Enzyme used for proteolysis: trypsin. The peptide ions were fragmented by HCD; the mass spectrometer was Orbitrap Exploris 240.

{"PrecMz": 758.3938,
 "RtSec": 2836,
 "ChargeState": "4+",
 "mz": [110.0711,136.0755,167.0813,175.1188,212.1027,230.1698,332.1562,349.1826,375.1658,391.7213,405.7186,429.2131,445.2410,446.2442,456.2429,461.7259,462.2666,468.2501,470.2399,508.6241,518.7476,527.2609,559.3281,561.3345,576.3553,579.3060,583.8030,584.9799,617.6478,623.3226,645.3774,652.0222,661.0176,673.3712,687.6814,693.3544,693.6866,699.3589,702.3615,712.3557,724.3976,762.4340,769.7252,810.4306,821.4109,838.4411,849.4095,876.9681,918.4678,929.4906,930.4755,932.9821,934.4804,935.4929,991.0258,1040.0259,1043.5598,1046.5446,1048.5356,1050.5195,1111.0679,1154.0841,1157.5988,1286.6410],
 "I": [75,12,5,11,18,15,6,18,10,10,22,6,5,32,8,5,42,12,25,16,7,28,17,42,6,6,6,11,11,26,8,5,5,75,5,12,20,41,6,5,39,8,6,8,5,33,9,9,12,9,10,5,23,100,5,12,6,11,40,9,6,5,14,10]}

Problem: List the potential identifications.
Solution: [TMT6plex]-TDLNHENLK[TMT6plex]GGDDLDPNYVLSSR (confidence 0.99)

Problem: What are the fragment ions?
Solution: 110.0711 (H immonium) | 136.0755 (Y immonium) | 175.1188 (y1) | 212.1027 (int(PN)) | 230.1698 (intact tag) | 332.1562 (y3-NH3) | 349.1826 (y3) | 375.1658 (int(PNY)) | 405.7186 (b5^2) | 445.2410 (y4-NH3) | 446.2442 (b2) | 461.7259 (b6-NH3^2) | 462.2666 (y4) | 468.2501 (y8^2) | 470.2399 (b6^2) | 508.6241 (b9^3) | 518.7476 (b7-NH3^2) | 527.2609 (b7^2) | 559.3281 (b3) | 561.3345 (y5) | 583.8030 (b8^2) | 584.9799 (b12^3) | 623.3226 (b13^3) | 645.3774 (a4) | 661.0176 (b14^3) | 673.3712 (b4) | 699.3589 (b15^3) | 724.3976 (y6) | 762.4340 (b9^2) | 769.7252 (b17^3) | 810.4306 (b5) | 821.4109 (y7-NH3) | 838.4411 (y7) | 876.9681 (b12^2) | 918.4678 (y8-NH3) | 932.9821 (y15^2) | 934.4804 (b13^2) | 935.4929 (y8) | 991.0258 (b14^2) | 1040.0259 (b15-NH3^2) | 1046.5446 (y17^2) | 1048.5356 (b15^2) | 1050.5195 (y9) | 1111.0679 (y18^2) | 1154.0841 (b17^2)

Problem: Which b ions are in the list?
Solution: b2, b3, b4, b5, b6, b7, b8, b9, b12, b13, b14, b15 and b17.

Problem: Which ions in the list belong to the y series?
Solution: y1, y3, y4, y5, y6, y7, y8, y9, y15, y17 and y18.

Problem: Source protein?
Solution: Creatine kinase M-type (Ckm, P07310), residues 108 to 130.

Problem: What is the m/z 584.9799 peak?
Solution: You are looking at b12^3 at m/z 584.9799, which corresponds to the first 12 residues (TDLNHENLKGGD), charge 3+.